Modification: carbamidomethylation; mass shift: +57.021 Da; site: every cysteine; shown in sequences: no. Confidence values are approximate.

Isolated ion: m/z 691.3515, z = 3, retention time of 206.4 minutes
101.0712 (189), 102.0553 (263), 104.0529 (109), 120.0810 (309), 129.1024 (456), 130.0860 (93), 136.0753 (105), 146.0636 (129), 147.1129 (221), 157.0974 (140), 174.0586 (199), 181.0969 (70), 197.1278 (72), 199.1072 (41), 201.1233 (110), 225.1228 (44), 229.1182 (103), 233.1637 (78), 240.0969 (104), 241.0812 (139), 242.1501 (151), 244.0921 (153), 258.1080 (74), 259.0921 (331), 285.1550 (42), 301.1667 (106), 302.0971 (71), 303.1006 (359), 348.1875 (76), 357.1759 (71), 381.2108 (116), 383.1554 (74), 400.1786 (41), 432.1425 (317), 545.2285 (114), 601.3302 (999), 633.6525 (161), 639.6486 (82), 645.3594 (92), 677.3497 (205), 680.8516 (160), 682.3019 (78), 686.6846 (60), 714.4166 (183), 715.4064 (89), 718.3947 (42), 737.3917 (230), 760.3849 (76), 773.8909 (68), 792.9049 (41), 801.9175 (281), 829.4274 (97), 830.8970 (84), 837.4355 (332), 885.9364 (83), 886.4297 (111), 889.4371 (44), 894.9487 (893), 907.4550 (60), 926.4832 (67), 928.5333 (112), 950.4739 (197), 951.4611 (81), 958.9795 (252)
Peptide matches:
1) (ac)-LQDAEIARLMEDLDRNK (prob. 0.99)
PTMs: acetylation on the N-terminus
Monoisotopic mass: 2071.0368 Da
Mass error: -2.0 ppm
Protein's organism: Homo sapiens
Observed mass: 2071.033 Da
Order not shown by the fragments: A7-M10, E11-N16
Peak labels:
ion	m/z
immonium Q	101.0712
immonium E	102.0553
immonium M	104.0529
y1-H2O	129.1024
y1-NH3	130.0860
y1	147.1129
y11++	680.8516
y12++	737.3917
y13-H2O++	792.9049
y13++	801.9175
y14++	837.4355
y15-H2O++	885.9364
y15-NH3++	886.4297
y7	889.4371
y15++	894.9487
y16-NH3++	950.4739
y16++	958.9795

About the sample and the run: Taxon: Homo sapiens. Digest: trypsin. MS/MS fragmentation: HCD.